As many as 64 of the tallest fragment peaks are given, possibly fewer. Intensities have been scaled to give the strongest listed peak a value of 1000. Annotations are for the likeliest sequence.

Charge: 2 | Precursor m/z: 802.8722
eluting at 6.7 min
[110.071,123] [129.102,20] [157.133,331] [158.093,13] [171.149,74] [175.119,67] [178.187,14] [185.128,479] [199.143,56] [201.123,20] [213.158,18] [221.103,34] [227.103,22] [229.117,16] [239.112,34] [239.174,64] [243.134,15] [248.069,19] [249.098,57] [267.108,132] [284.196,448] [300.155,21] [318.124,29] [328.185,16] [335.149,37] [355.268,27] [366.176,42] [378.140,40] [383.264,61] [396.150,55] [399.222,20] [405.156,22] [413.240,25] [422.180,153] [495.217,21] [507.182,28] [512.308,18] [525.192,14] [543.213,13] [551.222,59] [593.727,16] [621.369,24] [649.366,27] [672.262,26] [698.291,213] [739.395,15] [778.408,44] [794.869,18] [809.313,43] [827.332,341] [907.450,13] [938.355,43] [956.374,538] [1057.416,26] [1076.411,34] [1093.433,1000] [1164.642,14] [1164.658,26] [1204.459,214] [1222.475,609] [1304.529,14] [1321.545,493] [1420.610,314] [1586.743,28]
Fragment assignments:
1093.433,y8
1222.475,y9
956.374,y7
1321.545,y10
185.128,b2
284.196,b3
827.332,y6
157.133,a2
1420.610,y11
1204.459,y9-18
698.291,y5
422.180,y3
267.108,internal-EH
110.071,Imm-H
171.149,internal-VV-28
175.119,y1
383.264,b4
551.222,y4
249.098,internal-EH-18
199.143,internal-VV
396.150,internal-EHE
778.408,b7
366.176,internal-VEH
378.140,internal-EHE-18
335.149,y2
1076.411,y8-17
239.112,internal-EH-28
318.124,y2-17
355.268,a4
649.366,b6
621.369,a6
405.156,y3-17
495.217,internal-VEHE
201.123,internal-VE-28
248.069,internal-SC[+57.0215]
213.158,internal-IV
512.308,b5
229.117,internal-VE
328.185,internal-VVE
525.192,internal-EHEE
1304.529,y10-17
158.093,y1-17
907.450,b8
Proposed peptide: AIVVEHEEFESC[+57.0215]R (99%)
Monoisotopic mass: 1603.7301 Da; Precursor error: -0.1 ppm; Intensity explained: 92%; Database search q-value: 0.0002; Measured neutral mass: 1603.730 Da; Stretches of unproven order: A1-I2

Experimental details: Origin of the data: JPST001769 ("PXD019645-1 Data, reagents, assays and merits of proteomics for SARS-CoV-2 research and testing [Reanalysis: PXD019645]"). For digestion, trypsin was used. Recorded on Orbitrap Fusion Lumos.